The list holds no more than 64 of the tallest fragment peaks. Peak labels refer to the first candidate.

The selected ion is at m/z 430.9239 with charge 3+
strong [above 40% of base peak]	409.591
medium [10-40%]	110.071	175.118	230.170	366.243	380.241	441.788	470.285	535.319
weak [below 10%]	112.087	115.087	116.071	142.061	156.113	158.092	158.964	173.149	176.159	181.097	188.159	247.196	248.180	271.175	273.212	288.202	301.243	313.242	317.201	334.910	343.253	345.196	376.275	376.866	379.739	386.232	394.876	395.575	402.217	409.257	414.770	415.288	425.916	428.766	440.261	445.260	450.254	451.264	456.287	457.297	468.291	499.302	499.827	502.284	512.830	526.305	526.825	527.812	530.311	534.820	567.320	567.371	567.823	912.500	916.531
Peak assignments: 175.118 (y1 +R), 288.202 (y2 +L), 345.196 (b1 +[+229.1629]-D), 402.217 (b2 +G), 380.241 (b3^2+ +K[+229.1629]), 428.766 (b4^2+ +P), 502.284 (b5^2+ +M[+15.9949]), 158.092 (y1-NH3), 271.175 (y2-NH3), 468.291 (y4-CH4SO), 317.201 (a1), 409.591 (p-CH4SO^3+), 112.087 (imm. R-NH3), 230.170 (intact tag)
What it could be:
1. [+229.1629]-DGK[+229.1629]PM[+15.9949]LR (confidence 99%)
Modified residues: a TMT 6/10/11-plex tag on the N-terminus, a TMT 6/10/11-plex tag on K3 and oxidation on M5
Chemical formula: C50[13C]8H101N13[15N]2O15S
Calculated mass: 1289.7531 Da
Error: -2.5 ppm
Share of listed intensity explained: 51%
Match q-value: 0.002
Protein match: Serine-threonine kinase receptor-associated protein (Strap, Q9Z1Z2)
Organism: Mus musculus
Measured neutral mass: 1289.750 Da
Order taken from the database: none

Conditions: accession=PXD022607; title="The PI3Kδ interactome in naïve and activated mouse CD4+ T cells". The sample material stems from Mus musculus. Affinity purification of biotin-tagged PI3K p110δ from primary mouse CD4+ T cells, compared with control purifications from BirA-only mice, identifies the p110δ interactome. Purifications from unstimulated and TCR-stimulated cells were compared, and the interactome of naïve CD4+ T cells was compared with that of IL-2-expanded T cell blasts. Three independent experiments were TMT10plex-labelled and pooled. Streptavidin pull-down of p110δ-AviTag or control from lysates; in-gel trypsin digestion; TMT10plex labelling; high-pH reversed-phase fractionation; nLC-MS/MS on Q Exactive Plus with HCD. Sample conditions: material: CD4+ T cell blasts; extract: streptavidin affinity purification; mixed: p110δ-AviTag vs control pull-down, unstimulated vs TCR-stimulated. Proteins were digested with trypsin. Note that the data were acquired on Q Exactive Plus with HCD fragmentation.